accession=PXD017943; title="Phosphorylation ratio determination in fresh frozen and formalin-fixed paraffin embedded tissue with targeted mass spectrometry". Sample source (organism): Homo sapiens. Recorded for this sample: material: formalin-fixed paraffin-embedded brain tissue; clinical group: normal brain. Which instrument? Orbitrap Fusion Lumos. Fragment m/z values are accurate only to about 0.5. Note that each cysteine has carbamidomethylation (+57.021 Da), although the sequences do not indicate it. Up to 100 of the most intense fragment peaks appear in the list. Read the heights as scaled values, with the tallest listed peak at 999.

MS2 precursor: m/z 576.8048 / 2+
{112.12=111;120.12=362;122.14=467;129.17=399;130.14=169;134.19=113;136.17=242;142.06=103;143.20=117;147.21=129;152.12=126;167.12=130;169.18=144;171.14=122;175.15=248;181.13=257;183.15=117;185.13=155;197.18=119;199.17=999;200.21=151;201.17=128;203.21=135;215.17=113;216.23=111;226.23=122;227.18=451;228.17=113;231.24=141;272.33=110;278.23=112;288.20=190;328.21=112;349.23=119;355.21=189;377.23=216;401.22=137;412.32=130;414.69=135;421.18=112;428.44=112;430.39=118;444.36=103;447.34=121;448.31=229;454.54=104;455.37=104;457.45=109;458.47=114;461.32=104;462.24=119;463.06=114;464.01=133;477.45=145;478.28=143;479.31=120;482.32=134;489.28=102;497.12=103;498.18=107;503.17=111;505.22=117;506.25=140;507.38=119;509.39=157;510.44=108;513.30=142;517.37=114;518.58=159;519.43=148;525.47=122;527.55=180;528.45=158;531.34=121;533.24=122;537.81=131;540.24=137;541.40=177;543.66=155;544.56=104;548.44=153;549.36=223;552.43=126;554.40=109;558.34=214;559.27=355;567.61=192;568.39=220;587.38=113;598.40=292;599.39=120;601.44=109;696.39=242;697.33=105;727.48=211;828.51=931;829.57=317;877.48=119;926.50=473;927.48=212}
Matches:
- IITEGAS[Phospho]ILR - 0.99
Monoisotopic mass: 1151.5951 Da | Source protein: Protein phosphatase 3 catalytic subunit alpha (PPP3CA, Q08209) | Protein positions: 64-73 | Species: Homo sapiens | Measured neutral mass: 1151.595 Da
Peak identities: y_1 = 175.15, a_2 = 199.17, b_2 = 227.18, y_2 = 288.20, b_3 = 328.21, y_3 = 401.22, y_5-H3PO4 = 541.40, y_6-H3PO4 = 598.40, y_6-H3PO4 13C = 599.39, y_6 = 696.39, y_6 13C = 697.33, y_7-H3PO4 = 727.48, y_8-H3PO4 = 828.51, y_8-H3PO4 13C = 829.57, y_8 = 926.50, y_8 13C = 927.48